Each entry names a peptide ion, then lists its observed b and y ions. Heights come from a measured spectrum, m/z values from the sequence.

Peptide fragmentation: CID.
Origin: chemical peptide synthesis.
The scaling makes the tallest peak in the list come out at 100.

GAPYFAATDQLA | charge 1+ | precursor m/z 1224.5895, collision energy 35
389.182: 2% [b4]
536.250: 9% [b5]
607.287: 17% [b6]
618.309: 1% [y6]
678.325: 21% [b7]
689.346: 4% [y7]
779.372: 13% [b8]
836.415: 3% [y8]
894.399: 62% [b9]
999.478: 2% [y9]
1022.458: 36% [b10]
1135.542: 100% [b11]

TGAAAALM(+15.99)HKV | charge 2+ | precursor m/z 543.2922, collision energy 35
159.076: 7% [b2]
230.114: 40% [b3]
246.181: 20% [y2]
301.151: 23% [b4]
357.702: 10% [y6²⁺]
372.188: 23% [b5]
383.240: 27% [y3]
393.221: 10% [y7²⁺]
428.739: 60% [y8²⁺]
443.225: 30% [b6]
464.258: 77% [y9²⁺]
484.753: 77% [b10²⁺]
492.768: 40% [y10²⁺]
530.276: 30% [y4]
556.309: 10% [b7]
643.360: 63% [y5]
703.344: 10% [b8]
714.397: 100% [y6]
785.434: 70% [y7]
840.403: 33% [b9]
856.471: 33% [y8]

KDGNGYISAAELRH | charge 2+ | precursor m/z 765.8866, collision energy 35
244.129: 4% [b2]
301.151: 3% [b3]
312.178: 5% [y2]
374.685: 4% [b7²⁺]
392.209: 3% [y7²⁺]
415.194: 3% [b4]
418.201: 1% [b8²⁺]
425.262: 32% [y3]
453.719: 1% [b9²⁺]
472.215: 5% [b5]
489.238: 3% [b10²⁺]
530.283: 1% [y9²⁺]
554.305: 15% [y4]
558.793: 3% [y10²⁺]
615.815: 17% [y11²⁺]
625.342: 19% [y5]
635.278: 18% [b6]
644.326: 40% [y12²⁺]
688.352: 96% [b13²⁺]
696.379: 23% [y6]
701.839: 53% [y13²⁺]
748.362: 100% [b7]
783.411: 45% [y7]
835.394: 5% [b8]
896.495: 42% [y8]
906.432: 5% [b9]
977.469: 5% [b10]
1059.558: 12% [y9]
1106.511: 32% [b11]
1116.580: 13% [y10]
1219.595: 4% [b12]
1230.623: 4% [y11]
1287.644: 17% [y12]
1375.696: 12% [b13]
1402.671: 8% [y13]

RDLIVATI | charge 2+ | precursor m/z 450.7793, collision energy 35
132.102: 7% [y1]
233.150: 27% [y2]
304.187: 20% [y3]
334.708: 3% [b6²⁺]
385.219: 100% [b3]
403.255: 10% [y4]
498.303: 17% [b4]
597.372: 40% [b5]
668.409: 43% [b6]
769.457: 50% [b7]

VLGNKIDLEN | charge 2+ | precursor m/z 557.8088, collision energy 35
213.160: 21% [b2]
262.103: 9% [y2]
270.181: 3% [b3]
313.205: 1% [b6²⁺]
375.187: 9% [y3]
384.224: 6% [b4]
423.222: 2% [y7²⁺]
427.261: 5% [b8²⁺]
451.733: 3% [y8²⁺]
490.214: 10% [y4]
491.782: 30% [b9²⁺]
508.275: 18% [y9²⁺]
512.319: 23% [b5]
603.298: 10% [y5]
625.403: 15% [b6]
731.393: 4% [y6]
740.430: 14% [b7]
845.436: 4% [y7]
853.514: 29% [b8]
902.458: 100% [y8]
982.557: 83% [b9]
1015.542: 3% [y9]

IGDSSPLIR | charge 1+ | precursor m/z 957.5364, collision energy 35
498.340: 5% [y4]
585.372: 3% [y5]
670.341: 2% [b7]
672.404: 100% [y6]
783.425: 2% [b8]
787.431: 5% [y7]

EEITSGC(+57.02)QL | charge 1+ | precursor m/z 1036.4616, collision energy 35
372.177: 2% [b3]
420.191: 14% [y3]
477.213: 9% [y4]
560.256: 4% [b5]
564.245: 46% [y5]
617.278: 5% [b6]
665.292: 100% [y6]
777.308: 30% [b7]
778.376: 61% [y7]
905.367: 62% [b8]
907.419: 2% [y8]

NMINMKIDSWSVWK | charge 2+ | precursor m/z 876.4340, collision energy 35
246.091: 2% [b2]
333.192: 43% [y2]
359.175: 35% [b3]
432.261: 9% [y3]
473.218: 12% [b4]
510.761: 2% [y8²⁺]
519.293: 26% [y4]
524.252: 1% [b9²⁺]
574.809: 2% [y9²⁺]
604.258: 29% [b5]
617.291: 2% [b10²⁺]
640.329: 5% [y10²⁺]
660.807: 2% [b11²⁺]
697.350: 35% [y11²⁺]
705.372: 16% [y5]
710.342: 3% [b12²⁺]
732.353: 9% [b6]
753.892: 83% [y12²⁺]
792.404: 81% [y6]
803.381: 12% [b13²⁺]
819.413: 24% [y13²⁺]
845.437: 54% [b7]
907.431: 72% [y7]
960.464: 49% [b8]
1020.515: 100% [y8]
1047.496: 6% [b9]
1148.610: 73% [y9]
1233.575: 11% [b10]
1279.650: 34% [y10]
1320.608: 5% [b11]
1393.693: 71% [y11]
1419.676: 34% [b12]
1506.777: 13% [y12]
1605.755: 9% [b13]